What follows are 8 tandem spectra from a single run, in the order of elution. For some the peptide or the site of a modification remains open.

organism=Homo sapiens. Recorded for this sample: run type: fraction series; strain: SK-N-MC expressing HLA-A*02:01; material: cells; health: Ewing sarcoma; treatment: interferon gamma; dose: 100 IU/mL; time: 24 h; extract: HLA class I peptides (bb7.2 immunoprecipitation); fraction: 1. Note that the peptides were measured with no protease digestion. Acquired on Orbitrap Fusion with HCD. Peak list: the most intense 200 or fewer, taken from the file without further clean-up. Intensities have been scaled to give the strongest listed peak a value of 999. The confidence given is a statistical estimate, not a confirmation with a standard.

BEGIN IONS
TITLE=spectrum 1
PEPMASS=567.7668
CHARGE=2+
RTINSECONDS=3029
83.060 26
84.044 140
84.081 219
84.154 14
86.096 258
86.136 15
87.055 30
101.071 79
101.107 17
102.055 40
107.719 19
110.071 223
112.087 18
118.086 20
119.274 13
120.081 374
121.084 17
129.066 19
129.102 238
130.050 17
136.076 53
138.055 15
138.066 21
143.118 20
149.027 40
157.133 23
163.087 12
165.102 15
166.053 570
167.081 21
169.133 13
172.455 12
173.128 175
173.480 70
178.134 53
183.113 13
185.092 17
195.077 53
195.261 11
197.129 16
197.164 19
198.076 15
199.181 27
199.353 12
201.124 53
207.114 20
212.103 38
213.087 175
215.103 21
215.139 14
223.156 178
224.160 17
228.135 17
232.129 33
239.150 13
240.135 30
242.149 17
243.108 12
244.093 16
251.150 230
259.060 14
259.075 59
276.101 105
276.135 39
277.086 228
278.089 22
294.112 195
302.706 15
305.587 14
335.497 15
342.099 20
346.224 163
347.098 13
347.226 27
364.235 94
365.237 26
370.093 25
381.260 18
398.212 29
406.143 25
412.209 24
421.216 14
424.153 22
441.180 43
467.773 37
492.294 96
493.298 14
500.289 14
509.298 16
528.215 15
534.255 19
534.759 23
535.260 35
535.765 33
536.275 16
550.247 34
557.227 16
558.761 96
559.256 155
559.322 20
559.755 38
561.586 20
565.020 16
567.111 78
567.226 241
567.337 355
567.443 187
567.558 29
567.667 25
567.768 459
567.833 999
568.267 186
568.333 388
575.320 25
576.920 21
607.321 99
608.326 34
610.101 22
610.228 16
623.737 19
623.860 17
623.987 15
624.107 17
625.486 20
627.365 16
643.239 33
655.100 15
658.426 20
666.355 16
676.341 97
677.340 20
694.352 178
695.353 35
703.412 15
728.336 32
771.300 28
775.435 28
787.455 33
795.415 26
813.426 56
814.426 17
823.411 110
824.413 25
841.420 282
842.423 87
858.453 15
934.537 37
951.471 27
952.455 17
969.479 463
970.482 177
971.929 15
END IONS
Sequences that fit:
1) HLLQDAYM[Oxidation]Q, fairly confident
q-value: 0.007
Species: Homo sapiens
Ions assigned: 567.768 is p++, 841.420 is b7+, 86.096 is imm(L/I), 251.150 is b2+, 277.086 is y2-NH3+, 110.071 is imm(H), 294.112 is y2+, 568.267 is p++ isotope, 223.156 is a2+, 346.224 is b3-H2O+, 559.256 is p-NH3++, 84.044 is imm(Q-NH3), 823.411 is b7-H2O+, 276.101 is y2-H2O+, 607.321 is b5+, 558.761 is p-H2O++, 492.294 is b4+, 364.235 is b3+, 842.423 is b7+ isotope, 101.071 is imm(Q), 813.426 is a7+, 136.076 is imm(Y), 559.755 is p-NH3++ isotope, 608.326 is b5+ isotope, 535.765 is p-CH4SO++, 643.239 is y5+, 771.300 is y6+, 347.226 is b3-H2O+ isotope, 365.237 is b3+ isotope, 824.413 is b7-H2O+ isotope, 412.209 is b7-H2O++, 278.089 is y2-NH3+ isotope, 129.066 is y1-H2O+, 130.050 is y1-NH3+, 224.160 is a2+ isotope, 814.426 is a7+ isotope, 528.215 is y4+, 493.298 is b4+ isotope, 421.216 is b7++

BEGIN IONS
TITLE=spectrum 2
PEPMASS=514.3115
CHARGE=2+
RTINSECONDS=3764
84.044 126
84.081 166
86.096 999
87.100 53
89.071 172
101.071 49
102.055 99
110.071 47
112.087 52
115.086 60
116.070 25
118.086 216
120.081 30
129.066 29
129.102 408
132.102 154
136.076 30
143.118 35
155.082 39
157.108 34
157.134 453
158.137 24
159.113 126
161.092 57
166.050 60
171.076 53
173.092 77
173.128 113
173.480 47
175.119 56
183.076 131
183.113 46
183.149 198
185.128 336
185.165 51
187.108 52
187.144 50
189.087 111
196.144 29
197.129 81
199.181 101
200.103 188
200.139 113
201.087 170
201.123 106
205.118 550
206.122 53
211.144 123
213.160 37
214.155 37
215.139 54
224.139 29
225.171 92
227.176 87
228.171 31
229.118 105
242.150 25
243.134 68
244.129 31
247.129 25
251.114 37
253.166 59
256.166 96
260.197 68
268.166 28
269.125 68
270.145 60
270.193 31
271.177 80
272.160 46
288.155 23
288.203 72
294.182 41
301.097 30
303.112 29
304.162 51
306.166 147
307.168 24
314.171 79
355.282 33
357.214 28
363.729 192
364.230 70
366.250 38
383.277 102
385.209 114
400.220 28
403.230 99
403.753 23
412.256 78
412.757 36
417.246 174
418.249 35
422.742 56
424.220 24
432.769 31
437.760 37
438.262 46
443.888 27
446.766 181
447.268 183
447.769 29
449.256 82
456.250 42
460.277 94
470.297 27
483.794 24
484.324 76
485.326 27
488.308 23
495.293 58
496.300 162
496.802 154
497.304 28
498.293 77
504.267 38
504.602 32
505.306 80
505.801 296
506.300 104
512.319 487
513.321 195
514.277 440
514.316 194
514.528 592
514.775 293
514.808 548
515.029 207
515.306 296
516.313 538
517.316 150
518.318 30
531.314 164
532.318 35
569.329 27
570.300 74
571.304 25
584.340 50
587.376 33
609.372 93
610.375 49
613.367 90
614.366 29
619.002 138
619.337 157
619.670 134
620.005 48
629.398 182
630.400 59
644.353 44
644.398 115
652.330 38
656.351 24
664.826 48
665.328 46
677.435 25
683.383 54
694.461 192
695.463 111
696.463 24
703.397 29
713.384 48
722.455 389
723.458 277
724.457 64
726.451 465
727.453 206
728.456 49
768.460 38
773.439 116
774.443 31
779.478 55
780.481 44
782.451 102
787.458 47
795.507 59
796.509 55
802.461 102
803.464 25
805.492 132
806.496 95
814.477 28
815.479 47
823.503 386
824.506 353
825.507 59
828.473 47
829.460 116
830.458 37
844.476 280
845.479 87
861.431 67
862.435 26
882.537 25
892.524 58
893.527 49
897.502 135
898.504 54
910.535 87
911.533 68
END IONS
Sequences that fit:
1) IKVPGNLTSV, tentative
Ions assigned: 86.096 is imm(L/I), 205.118 is y2+, 722.455 is b7+, 823.503 is b8+, 824.506 is b8+ isotope, 505.801 is p-NH3++, 723.458 is b7+ isotope, 118.086 is y1+, 694.461 is a7+, 447.268 is b9-H2O++ isotope, 446.766 is b9-H2O++, 84.081 is imm(K-NH3), 306.166 is y3+, 897.502 is y9-NH3+, 805.492 is b8-H2O+, 695.463 is a7+ isotope, 506.300 is p-NH3++ isotope, 806.496 is b8-H2O+ isotope, 609.372 is b6+, 910.535 is b9+, 449.256 is y9-NH3++, 505.306 is p-H2O++, 412.256 is b8++, 269.125 is internal PGN, 911.533 is b9+ isotope, 724.457 is b7+ 2nd isotope, 795.507 is a8+, 825.507 is b8+ 2nd isotope, 892.524 is b9-H2O+, 796.509 is a8+ isotope, 898.504 is y9-NH3+ isotope, 206.122 is y2+ isotope, 87.100 is imm(L/I) isotope, 187.108 is y2-H2O+, 610.375 is b6+ isotope, 893.527 is b9-H2O+ isotope, 412.757 is b8++ isotope, 447.769 is b9-H2O++ 2nd isotope, 882.537 is a9+, 696.463 is a7+ 2nd isotope, 307.168 is y3+ isotope, 288.155 is y3-H2O+
Looks chimeric with: ALAEIAKAEL, 2+, precursor 514.80. Ions: 132.102 is y1+, 185.128 is b2+, 256.166 is b3+, 385.209 is b4+, 460.277 is y4+, 498.293 is b5+, 531.314 is y5+, 569.329 is b6+, 644.398 is y6+, 768.460 is b8+, 773.439 is y7+, 844.476 is y8+

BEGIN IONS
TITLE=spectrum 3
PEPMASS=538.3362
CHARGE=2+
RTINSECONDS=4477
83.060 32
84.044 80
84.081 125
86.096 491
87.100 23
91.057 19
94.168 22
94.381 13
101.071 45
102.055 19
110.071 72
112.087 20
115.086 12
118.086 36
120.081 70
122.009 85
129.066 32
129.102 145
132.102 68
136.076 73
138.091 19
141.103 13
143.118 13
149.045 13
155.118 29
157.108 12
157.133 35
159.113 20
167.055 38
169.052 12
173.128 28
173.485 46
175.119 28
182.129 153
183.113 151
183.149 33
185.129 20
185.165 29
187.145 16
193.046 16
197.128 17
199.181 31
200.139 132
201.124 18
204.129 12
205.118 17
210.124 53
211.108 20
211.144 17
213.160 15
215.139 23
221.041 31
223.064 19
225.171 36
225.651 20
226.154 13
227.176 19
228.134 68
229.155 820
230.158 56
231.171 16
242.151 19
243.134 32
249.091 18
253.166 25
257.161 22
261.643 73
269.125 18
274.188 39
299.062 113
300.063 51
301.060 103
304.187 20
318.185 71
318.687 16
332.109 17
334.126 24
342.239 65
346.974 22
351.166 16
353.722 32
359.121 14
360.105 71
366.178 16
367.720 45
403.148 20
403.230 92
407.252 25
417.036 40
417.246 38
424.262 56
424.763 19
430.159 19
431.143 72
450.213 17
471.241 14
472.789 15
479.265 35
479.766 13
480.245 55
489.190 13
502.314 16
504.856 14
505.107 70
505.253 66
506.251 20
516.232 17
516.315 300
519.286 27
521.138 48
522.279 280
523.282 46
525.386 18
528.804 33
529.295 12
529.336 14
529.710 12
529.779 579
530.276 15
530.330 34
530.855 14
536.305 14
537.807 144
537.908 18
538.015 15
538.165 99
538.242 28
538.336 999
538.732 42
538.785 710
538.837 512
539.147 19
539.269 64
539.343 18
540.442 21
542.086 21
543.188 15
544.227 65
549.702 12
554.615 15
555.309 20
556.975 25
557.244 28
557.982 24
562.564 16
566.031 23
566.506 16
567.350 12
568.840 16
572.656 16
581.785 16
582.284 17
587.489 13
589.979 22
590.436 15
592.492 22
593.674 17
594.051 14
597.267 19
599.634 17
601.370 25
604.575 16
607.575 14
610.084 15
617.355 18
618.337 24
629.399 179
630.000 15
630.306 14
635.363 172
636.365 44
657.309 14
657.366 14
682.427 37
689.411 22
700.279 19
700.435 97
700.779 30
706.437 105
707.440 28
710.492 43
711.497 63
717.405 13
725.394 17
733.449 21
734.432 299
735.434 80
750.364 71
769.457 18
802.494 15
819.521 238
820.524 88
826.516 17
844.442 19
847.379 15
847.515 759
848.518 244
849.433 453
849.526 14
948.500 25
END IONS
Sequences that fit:
1) RLHDLVLPL, fairly confident
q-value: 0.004
Species: Homo sapiens
Ions assigned: 538.336 is p++, 229.155 is y2+, 847.515 is b7+, 538.837 is p++ isotope, 86.096 is imm(L/I), 734.432 is b6+, 522.279 is b4+, 848.518 is b7+ isotope, 819.521 is a7+, 635.363 is b5+, 706.437 is a6+, 820.524 is a7+ isotope, 735.434 is b6+ isotope, 261.643 is b4++, 110.071 is imm(H), 318.185 is b5++, 132.102 is y1+, 505.253 is b4-NH3+, 342.239 is y3+, 230.158 is y2+ isotope, 424.262 is b7++, 523.282 is b4+ isotope, 367.720 is b6++, 636.365 is b5+ isotope, 479.265 is internal LHDL, 707.440 is a6+ isotope, 407.252 is b3+, 253.166 is b2-NH3+, 618.337 is b5-NH3+, 87.100 is imm(L/I) isotope, 112.087 is imm(R-NH3), 424.763 is b7++ isotope, 539.343 is p++ 2nd isotope, 617.355 is b5-H2O+, 211.144 is y2-H2O+, 318.687 is b5++ isotope, 366.178 is internal LHD, 472.789 is b8++, 849.526 is b7+ 2nd isotope, 717.405 is b6-NH3+

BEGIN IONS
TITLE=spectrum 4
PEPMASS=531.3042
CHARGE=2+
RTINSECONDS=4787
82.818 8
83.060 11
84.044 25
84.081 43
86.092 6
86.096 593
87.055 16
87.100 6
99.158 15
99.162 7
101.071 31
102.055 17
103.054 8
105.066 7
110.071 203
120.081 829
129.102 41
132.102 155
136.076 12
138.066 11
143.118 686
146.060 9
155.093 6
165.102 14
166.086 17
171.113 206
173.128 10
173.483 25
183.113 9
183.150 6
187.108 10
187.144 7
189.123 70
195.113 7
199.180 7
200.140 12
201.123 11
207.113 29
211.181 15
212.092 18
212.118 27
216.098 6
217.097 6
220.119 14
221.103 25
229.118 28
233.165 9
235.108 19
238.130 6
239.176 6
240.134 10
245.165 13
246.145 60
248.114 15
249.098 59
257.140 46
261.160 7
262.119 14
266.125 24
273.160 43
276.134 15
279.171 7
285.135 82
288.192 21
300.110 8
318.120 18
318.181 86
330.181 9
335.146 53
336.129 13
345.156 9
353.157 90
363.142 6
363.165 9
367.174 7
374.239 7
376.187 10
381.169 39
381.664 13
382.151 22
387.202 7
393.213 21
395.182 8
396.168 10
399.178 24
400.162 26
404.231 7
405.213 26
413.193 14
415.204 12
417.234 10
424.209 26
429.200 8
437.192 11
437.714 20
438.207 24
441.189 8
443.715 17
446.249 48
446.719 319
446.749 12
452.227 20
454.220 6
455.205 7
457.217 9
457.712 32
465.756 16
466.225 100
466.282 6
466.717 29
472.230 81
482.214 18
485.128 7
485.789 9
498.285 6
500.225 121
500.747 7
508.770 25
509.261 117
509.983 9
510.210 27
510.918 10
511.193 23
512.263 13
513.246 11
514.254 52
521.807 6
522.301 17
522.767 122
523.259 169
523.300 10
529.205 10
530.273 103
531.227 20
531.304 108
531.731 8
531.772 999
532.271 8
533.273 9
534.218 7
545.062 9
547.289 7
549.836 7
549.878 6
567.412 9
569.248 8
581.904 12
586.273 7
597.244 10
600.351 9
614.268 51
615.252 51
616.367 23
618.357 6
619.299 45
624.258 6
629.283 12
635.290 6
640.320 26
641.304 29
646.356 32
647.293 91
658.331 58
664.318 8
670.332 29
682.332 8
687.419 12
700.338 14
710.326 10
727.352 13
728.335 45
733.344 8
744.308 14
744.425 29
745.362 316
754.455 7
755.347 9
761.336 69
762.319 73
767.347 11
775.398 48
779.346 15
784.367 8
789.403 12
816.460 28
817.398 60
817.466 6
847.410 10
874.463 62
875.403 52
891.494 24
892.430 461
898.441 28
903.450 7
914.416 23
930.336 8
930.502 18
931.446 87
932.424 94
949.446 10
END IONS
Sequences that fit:
1) GLFQKLENI, tentative
Ions assigned: 120.081 is imm(F), 143.118 is a2+, 86.096 is imm(L/I), 171.113 is b2+, 132.102 is y1+, 531.304 is p++, 318.181 is b3+, 874.463 is y7-NH3+, 246.145 is y2+, 446.249 is y7++, 84.081 is imm(K-NH3), 101.071 is imm(Q), 744.425 is y6+, 229.118 is y2-NH3+, 816.460 is b7+, 84.044 is imm(E-H2O), 891.494 is y7+, 616.367 is y5+, 930.502 is b8+, 522.301 is p-H2O++, 102.055 is imm(E), 465.756 is b8++, 87.055 is imm(N), 446.749 is y7++ isotope, 687.419 is b6+, 404.231 is internal FQK, 817.466 is b7+ isotope, 87.100 is imm(L/I) isotope
Looks chimeric with: GLFSQHFNL, 2+, precursor 531.77. Ions: 393.213 is y3+, 405.213 is b4+, 530.273 is y4+, 533.273 is b5+, 658.331 is y5+, 670.332 is b6+, 745.362 is y6+, 817.398 is b7+, 892.430 is y7+, 931.446 is b8+

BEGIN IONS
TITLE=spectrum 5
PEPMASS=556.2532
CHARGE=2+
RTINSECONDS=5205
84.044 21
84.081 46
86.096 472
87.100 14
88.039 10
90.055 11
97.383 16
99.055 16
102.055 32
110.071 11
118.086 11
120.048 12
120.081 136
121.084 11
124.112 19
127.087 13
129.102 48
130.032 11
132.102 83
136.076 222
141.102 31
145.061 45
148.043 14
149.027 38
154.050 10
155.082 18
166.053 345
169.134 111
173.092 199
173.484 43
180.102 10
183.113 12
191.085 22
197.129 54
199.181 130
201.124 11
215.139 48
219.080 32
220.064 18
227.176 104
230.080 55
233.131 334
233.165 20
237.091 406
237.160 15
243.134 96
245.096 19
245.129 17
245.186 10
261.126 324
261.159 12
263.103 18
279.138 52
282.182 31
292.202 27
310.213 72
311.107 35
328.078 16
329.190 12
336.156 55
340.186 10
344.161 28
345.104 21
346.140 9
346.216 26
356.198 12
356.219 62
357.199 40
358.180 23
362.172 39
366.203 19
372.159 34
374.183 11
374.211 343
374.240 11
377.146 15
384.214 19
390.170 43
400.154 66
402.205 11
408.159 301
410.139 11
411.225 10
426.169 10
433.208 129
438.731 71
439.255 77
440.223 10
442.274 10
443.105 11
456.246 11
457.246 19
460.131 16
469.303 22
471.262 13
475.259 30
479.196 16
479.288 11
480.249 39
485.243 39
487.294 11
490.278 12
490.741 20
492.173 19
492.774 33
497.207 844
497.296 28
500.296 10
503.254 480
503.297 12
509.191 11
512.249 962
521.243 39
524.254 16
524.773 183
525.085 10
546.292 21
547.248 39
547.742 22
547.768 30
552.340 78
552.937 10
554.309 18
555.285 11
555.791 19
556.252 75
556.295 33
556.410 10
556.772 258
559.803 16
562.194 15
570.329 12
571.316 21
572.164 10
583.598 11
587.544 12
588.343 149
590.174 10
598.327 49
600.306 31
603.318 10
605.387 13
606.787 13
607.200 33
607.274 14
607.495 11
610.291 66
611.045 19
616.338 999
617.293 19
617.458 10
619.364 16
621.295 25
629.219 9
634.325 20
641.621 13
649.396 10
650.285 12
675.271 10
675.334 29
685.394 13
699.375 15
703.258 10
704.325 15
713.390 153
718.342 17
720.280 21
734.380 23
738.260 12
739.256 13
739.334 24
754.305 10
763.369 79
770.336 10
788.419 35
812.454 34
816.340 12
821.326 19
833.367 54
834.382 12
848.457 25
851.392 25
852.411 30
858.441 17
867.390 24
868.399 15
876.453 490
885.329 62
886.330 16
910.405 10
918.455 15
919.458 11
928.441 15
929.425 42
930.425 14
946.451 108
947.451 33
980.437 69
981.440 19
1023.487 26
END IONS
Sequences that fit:
1) LLFDNDDLM[Oxidation], doubtful
Ions assigned: 86.096 is imm(L/I), 166.053 is y1+, 261.126 is y2-H2O+, 120.081 is imm(F), 199.181 is a2+, 946.451 is b8+, 227.176 is b2+, 556.252 is p++, 885.329 is y7+, 833.367 is b7+, 279.138 is y2+, 215.139 is y2-CH4SO+, 929.425 is b8-NH3+, 547.248 is p-H2O++, 947.451 is b8+ isotope, 102.055 is y1-CH4SO+, 547.742 is p-NH3++, 821.326 is y7-CH4SO+, 718.342 is b6+, 886.330 is y7+ isotope, 524.254 is p-CH4SO++, 928.441 is b8-H2O+, 918.455 is a8+, 930.425 is b8-NH3+ isotope, 148.043 is y1-H2O+, 87.100 is imm(L/I) isotope, 471.262 is b4-H2O+, 816.340 is b7-NH3+, 738.260 is y6+, 374.240 is b3+, 919.458 is a8+ isotope, 509.191 is y4+, 121.084 is imm(F) isotope, 88.039 is imm(D), 603.318 is b5+

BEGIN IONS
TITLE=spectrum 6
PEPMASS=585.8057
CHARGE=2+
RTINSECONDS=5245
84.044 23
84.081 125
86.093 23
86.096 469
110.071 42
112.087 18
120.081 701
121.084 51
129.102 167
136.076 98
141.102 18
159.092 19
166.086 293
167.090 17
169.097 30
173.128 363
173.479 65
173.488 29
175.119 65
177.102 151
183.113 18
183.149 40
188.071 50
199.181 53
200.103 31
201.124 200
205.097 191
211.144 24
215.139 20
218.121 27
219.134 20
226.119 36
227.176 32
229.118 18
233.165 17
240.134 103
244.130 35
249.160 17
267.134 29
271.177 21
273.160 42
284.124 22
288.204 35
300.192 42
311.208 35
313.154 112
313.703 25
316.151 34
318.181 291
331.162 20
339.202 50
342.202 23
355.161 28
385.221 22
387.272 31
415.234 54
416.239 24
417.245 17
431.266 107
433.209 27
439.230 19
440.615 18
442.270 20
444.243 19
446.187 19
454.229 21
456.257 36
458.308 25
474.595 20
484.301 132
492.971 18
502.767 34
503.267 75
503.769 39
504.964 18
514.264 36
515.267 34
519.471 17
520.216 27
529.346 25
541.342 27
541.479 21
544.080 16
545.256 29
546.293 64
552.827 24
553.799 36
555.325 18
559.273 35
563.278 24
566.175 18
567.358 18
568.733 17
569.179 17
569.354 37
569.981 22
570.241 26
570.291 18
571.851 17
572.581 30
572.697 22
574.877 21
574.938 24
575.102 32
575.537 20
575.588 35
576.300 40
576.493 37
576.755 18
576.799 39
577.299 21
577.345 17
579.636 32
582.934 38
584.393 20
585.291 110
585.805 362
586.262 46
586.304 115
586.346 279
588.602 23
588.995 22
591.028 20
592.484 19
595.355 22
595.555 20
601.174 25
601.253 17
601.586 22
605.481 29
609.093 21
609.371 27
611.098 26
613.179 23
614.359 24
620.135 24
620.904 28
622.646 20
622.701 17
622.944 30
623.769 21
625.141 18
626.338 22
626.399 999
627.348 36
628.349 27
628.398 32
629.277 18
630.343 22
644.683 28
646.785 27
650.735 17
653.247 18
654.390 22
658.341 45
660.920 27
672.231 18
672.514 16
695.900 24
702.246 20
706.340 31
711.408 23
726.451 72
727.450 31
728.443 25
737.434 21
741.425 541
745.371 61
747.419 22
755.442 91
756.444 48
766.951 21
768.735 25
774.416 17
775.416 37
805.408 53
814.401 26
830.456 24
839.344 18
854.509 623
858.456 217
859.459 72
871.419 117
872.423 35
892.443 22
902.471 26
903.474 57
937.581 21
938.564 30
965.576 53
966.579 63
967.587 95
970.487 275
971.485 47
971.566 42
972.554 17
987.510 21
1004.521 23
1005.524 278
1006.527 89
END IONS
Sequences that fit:
1) SLVDKSDLFF, leaning
Ions assigned: 120.081 is imm(F), 86.096 is imm(L/I), 173.128 is a2+, 585.805 is p++, 166.086 is y1+, 1005.524 is b9+, 970.487 is y8+, 858.456 is b8+, 201.124 is b2+, 84.081 is imm(K-NH3), 871.419 is y7+, 586.304 is p++ isotope, 313.154 is y2+, 1006.527 is b9+ isotope, 503.267 is b9++, 859.459 is b8+ isotope, 745.371 is b7+, 121.084 is imm(F) isotope, 971.485 is y8+ isotope, 300.192 is b3+, 503.769 is b9++ isotope, 872.423 is y7+ isotope, 316.151 is internal SDL, 830.456 is a8+, 630.343 is b6+, 987.510 is b9-H2O+, 331.162 is internal DKS, 444.243 is internal KSDL, 446.187 is internal DKSD, 183.113 is b2-H2O+, 167.090 is y1+ isotope

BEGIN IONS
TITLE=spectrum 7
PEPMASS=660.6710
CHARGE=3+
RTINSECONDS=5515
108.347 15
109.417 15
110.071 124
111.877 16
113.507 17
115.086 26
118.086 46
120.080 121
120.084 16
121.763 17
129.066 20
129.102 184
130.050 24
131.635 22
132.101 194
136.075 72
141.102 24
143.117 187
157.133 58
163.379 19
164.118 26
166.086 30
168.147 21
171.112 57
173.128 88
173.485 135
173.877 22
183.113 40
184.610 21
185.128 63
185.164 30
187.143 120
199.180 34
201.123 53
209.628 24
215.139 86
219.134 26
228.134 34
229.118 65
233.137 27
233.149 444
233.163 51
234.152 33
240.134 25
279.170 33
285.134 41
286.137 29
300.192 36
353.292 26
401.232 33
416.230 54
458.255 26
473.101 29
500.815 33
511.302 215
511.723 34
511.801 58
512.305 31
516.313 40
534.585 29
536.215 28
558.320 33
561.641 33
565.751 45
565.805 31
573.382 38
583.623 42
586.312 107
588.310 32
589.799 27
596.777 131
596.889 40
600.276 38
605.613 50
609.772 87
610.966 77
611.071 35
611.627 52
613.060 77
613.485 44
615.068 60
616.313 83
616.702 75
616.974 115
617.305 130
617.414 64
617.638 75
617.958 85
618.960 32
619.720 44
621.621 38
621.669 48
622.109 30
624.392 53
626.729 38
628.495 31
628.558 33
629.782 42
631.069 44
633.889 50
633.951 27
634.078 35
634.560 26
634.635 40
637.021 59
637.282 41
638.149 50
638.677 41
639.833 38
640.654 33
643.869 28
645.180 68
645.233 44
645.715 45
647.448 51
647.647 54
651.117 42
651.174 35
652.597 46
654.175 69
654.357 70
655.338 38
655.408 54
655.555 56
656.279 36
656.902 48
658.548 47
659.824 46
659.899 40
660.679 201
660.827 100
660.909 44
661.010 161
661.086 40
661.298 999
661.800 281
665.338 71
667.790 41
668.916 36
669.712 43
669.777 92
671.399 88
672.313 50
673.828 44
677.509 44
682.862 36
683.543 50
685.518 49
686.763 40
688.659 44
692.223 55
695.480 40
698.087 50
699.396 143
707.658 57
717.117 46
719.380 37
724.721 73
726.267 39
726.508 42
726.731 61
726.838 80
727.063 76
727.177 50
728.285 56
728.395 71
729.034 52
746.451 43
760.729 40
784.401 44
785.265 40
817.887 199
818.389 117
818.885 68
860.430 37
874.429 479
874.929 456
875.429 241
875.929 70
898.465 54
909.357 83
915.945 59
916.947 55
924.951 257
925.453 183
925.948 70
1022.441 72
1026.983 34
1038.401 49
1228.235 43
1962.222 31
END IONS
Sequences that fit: none found

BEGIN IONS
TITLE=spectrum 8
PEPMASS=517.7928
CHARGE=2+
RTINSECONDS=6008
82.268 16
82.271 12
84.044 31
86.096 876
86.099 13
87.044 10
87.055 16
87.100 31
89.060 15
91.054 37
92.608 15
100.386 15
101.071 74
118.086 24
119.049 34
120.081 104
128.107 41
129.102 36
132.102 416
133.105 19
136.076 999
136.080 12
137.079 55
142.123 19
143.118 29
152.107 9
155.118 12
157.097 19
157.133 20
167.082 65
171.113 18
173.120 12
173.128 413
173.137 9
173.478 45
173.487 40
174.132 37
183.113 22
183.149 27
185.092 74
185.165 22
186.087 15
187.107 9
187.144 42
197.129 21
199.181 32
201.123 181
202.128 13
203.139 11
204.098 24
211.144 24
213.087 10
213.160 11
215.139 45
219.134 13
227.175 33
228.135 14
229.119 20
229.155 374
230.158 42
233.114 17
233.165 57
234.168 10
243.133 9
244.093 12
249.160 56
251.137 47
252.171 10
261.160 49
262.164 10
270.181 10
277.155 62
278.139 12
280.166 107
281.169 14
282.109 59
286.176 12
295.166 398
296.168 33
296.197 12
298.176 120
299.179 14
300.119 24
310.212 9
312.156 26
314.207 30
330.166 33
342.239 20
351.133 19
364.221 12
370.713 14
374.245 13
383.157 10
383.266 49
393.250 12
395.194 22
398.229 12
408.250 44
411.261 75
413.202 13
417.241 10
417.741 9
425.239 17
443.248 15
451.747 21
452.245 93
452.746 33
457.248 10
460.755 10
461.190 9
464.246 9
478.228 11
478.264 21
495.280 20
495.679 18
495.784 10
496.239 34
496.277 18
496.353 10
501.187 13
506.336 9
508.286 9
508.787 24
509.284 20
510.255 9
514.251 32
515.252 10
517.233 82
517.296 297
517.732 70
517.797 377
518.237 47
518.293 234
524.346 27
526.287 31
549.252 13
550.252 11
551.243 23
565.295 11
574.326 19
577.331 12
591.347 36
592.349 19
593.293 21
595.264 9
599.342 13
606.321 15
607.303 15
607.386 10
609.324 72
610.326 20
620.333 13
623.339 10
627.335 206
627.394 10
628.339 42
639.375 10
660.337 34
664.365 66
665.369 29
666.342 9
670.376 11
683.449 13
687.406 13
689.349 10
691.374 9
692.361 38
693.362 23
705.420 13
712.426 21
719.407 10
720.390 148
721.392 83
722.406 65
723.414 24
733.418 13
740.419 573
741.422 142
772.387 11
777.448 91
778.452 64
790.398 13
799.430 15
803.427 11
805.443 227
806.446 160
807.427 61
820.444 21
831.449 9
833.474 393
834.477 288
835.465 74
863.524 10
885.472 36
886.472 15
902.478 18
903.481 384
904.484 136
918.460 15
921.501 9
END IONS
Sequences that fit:
1) LTDPSLLYL, fairly confident
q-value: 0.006
Species: Homo sapiens
Ions assigned: 136.076 is imm(Y), 86.096 is imm(L/I), 740.419 is b7+, 132.102 is y1+, 173.128 is internal SL-CO, 295.166 is y2+, 903.481 is b8+, 627.335 is b6+, 201.123 is internal SL, 741.422 is b7+ isotope, 904.484 is b8+ isotope, 298.176 is internal PSL, 280.166 is internal PSL-H2O, 411.261 is internal PSLL, 185.092 is internal PS, 609.324 is b6-H2O+, 167.082 is internal PS-H2O, 722.406 is b7-H2O+, 277.155 is y2-H2O+, 282.109 is internal DPS-H2O, 137.079 is imm(Y) isotope, 215.139 is b2+, 408.250 is y3+, 187.144 is a2+, 628.339 is b6+ isotope, 885.472 is b8-H2O+, 496.239 is b5-H2O+, 296.168 is y2+ isotope, 330.166 is b3+, 227.175 is internal LL, 514.251 is b5+, 199.181 is internal LL-CO, 314.207 is internal SLL, 312.156 is b3-H2O+, 723.414 is b7-H2O+ isotope, 300.119 is internal DPS, 508.787 is p-H2O++, 183.113 is internal SL-H2O, 197.129 is b2-H2O+, 820.444 is y7+, 712.426 is a7+, 509.284 is p-H2O++ isotope, 610.326 is b6-H2O+ isotope, 157.097 is internal PS-CO, 574.326 is internal PSLLY, 133.105 is y1+ isotope, 886.472 is b8-H2O+ isotope, 299.179 is internal PSL isotope, 281.169 is internal PSL-H2O isotope, 413.202 is internal DPSL, 687.406 is y6-H2O+, 202.128 is internal SL isotope, 599.342 is a6+, 705.420 is y6+, 296.197 is internal SLL-H2O, 213.087 is internal DP, 515.252 is b5+ isotope, 921.501 is y8+